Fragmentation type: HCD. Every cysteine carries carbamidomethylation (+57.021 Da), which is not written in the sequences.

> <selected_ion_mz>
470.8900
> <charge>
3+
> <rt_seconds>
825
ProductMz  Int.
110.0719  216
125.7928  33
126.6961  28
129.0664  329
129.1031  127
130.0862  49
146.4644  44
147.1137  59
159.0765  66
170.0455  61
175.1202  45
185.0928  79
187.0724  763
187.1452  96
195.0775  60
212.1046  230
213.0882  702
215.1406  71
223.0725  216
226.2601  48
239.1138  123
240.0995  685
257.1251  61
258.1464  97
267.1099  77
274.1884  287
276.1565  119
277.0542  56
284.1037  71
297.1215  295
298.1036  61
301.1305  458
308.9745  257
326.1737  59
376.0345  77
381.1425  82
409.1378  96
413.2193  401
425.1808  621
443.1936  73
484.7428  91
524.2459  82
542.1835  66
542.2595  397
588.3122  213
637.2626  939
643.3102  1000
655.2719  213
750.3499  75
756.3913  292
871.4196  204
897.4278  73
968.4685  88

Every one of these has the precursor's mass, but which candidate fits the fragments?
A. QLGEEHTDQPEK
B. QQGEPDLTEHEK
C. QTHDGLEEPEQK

B (QQGEPDLTEHEK). Matching b and y ions: 2 for A, 12 for B and 1 for C.

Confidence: 99%
Assigned peaks: y1 147.1137, y2 276.1565, y3 413.2193, y4 542.2595, y5 643.3102, y6 756.3913, y7 871.4196, y8 968.4685, y8^2+ 484.7428, b2 257.1251, b4 443.1936, b6 655.2719, y1-H2O 129.1031, y1-NH3 130.0862, y2-H2O 258.1464, y4-H2O 524.2459, b2-H2O 239.1138, b2-NH3 240.0995, b3-NH3 297.1215, b4-H2O 425.1808, b6-H2O 637.2626, b7-H2O 750.3499, internal GE-CO 159.0765, internal PD-CO 185.0928, internal GE 187.0724, internal LT-CO 187.1452, internal PD 213.0882, internal LT 215.1406, internal EH 267.1099, internal PDL 326.1737, imm(H) 110.0719